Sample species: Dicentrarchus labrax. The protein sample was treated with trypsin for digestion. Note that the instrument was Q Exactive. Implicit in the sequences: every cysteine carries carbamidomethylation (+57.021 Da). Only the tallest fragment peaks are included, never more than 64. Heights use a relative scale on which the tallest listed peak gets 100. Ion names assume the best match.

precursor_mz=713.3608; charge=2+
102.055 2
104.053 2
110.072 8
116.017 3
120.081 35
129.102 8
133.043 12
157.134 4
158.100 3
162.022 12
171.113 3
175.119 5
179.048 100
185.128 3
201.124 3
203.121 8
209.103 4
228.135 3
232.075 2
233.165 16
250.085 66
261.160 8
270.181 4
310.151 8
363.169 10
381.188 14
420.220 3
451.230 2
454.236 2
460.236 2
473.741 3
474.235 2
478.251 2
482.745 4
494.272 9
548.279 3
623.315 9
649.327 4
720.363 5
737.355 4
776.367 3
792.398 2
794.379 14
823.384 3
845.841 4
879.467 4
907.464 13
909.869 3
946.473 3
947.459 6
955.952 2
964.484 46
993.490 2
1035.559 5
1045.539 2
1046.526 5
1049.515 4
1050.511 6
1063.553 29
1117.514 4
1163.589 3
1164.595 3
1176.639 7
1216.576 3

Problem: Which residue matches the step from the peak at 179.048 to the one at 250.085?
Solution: The two peaks differ by 71.037; this matches alanine (A), residue mass 71.037.

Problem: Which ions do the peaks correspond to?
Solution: {"179.048": "y1 +C", "250.085": "y2 +A", "363.169": "y3 +I", "1045.539": "y10", "310.151": "b3 +TAH", "381.188": "b4 +A", "494.272": "b5 +L", "623.315": "b6 +E", "737.355": "b7 +N", "794.379": "b8 +G", "907.464": "b9 +L", "454.236": "b9²⁺", "964.484": "b10 +G", "482.745": "b10²⁺", "1063.553": "b11 +V", "1176.639": "b12 +I", "232.075": "y2-H2O", "776.367": "b8-H2O", "946.473": "b10-H2O", "947.459": "b10-NH3", "473.741": "b10-H2O²⁺", "474.235": "b10-NH3²⁺", "1046.526": "b11-NH3", "879.467": "a9", "1035.559": "a11", "157.134": "int AL-CO", "171.113": "int GL", "185.128": "int AL", "209.103": "int AH", "228.135": "int GLG", "270.181": "int LGV", "451.230": "int HALE", "102.055": "E immonium", "110.072": "H immonium", "133.043": "C(cam) immonium"}

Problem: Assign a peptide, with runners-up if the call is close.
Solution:
1) TAHALENGLGVIAC | 0.99

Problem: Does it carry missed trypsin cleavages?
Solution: No, none.

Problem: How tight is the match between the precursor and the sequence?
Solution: The calculated m/z comes out at 713.3614, for an error of -0.8 ppm.

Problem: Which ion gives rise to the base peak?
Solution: The signal at m/z 179.048 is annotated y1: the last residue (C), charge 1+.

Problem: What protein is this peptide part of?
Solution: Triosephosphate isomerase (tpi1b, A0A8P4KHR7), residues 112 to 125.